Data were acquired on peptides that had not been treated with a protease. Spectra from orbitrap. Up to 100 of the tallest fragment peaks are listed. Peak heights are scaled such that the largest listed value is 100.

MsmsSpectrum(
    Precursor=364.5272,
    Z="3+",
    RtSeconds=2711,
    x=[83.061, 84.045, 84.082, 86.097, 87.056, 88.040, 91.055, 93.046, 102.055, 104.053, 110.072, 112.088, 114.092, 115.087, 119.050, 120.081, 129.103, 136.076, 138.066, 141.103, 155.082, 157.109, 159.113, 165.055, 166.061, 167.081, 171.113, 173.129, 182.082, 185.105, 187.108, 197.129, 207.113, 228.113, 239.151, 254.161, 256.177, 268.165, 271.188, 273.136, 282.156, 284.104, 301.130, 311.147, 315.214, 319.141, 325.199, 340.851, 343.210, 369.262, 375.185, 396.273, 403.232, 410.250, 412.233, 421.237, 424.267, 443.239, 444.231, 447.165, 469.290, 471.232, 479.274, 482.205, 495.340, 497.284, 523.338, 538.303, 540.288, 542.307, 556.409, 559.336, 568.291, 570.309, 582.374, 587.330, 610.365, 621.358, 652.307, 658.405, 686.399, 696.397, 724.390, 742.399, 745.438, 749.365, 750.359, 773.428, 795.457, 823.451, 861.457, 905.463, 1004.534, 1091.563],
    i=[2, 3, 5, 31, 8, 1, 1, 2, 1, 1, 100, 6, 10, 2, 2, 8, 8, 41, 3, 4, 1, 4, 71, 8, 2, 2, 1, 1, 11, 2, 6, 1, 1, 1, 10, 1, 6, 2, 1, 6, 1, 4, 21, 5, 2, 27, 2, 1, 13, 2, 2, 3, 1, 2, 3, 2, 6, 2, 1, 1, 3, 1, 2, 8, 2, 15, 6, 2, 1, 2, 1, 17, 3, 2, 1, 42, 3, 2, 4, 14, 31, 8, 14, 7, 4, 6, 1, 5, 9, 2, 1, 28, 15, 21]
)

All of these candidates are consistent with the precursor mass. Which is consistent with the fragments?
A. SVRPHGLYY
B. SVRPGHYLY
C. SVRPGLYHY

Final answer: C, SVRPGLYHY. Count of matched b and y ions: 8 for A, 9 for B and 13 for C.

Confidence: firm, 99%
Matched peaks: imm(L/I) = 86.097 | imm(H) = 110.072 | imm(R-NH3) = 112.088 | imm(Y) = 136.076 | int PG = 155.082 | a2 = 159.113 | int GL = 171.113 | y1 = 182.082 | b2 = 187.108 | int RP = 254.161 | int VR = 256.177 | int PGL = 268.165 | y2-H2O = 301.130 | a3 = 315.214 | y2 = 319.141 | b3-H2O = 325.199 | b3 = 343.210 | y6++ = 375.185 | int VRPG = 410.250 | int RPGL = 424.267 | a5 = 469.290 | b5-H2O = 479.274 | y3 = 482.205 | b5 = 497.284 | int PGLYH = 568.291 | a6 = 582.374 | b6 = 610.365 | y5 = 652.307 | a7 = 745.438 | y6 = 749.365 | b7 = 773.428 | y7 = 905.463 | y8 = 1004.534 | parent = 1091.563